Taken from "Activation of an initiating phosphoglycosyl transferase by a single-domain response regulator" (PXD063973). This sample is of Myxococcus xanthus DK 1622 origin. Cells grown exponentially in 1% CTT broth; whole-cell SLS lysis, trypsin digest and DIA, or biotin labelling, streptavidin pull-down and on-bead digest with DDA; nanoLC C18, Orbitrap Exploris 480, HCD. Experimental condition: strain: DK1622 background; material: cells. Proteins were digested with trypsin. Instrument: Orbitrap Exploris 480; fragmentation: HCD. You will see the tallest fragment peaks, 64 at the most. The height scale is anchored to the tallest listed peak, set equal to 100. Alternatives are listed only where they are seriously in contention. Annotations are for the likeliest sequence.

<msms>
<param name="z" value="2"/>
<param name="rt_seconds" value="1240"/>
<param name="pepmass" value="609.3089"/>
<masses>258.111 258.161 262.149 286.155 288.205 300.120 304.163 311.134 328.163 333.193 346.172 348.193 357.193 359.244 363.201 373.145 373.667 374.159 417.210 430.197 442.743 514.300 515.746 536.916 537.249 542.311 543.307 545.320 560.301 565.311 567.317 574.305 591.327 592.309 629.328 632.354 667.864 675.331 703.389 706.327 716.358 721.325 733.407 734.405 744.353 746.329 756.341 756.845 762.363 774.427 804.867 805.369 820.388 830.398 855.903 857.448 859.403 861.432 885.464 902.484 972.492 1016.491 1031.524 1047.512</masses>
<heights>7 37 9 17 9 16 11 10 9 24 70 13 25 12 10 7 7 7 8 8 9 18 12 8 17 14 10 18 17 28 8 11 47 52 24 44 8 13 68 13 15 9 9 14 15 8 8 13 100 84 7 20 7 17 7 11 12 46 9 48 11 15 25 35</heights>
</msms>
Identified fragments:
762.363 → y7
861.432 → y8
1047.512 → y9
357.193 → b3
560.301 → y5
744.353 → y7-H2O
675.331 → y6
515.746 → y9-NH3^2+
Assignment: AVWVSDGENLK (0.99)
Monoisotopic mass: 1216.6088 Da
Error: -4.6 ppm
Intensity explained: 20%
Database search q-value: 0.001
From protein: MYXO-CTERM domain-containing protein (MXAN_5453, Q1D177)
Protein positions: 412-422
Order not shown by the fragments: A1-V2, G7-K11
Probably co-isolated: TSEQAASWALR (2+, m/z 610.31): y2 288.205, y4 545.320, y5 632.354, y6 703.389, y7 774.427, y8 902.484, y9 1031.524